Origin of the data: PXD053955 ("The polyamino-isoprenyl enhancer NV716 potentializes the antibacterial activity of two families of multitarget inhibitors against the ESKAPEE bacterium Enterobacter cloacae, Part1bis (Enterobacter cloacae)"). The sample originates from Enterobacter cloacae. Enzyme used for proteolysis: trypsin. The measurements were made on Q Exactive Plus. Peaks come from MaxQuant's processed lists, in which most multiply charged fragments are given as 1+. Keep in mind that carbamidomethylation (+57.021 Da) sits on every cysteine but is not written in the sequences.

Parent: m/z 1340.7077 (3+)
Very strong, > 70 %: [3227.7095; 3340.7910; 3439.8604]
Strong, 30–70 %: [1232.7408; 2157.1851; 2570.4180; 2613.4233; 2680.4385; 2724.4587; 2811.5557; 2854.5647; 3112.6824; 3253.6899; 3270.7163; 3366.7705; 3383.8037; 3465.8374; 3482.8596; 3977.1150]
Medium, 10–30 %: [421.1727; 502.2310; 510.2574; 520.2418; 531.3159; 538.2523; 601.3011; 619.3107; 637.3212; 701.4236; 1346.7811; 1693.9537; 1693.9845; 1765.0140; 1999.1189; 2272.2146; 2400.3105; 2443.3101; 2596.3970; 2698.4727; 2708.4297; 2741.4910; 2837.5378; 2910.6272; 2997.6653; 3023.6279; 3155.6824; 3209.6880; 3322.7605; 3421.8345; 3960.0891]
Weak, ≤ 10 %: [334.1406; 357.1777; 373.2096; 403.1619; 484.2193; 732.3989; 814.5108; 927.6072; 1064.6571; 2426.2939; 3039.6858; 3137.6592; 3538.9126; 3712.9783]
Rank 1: no reliable match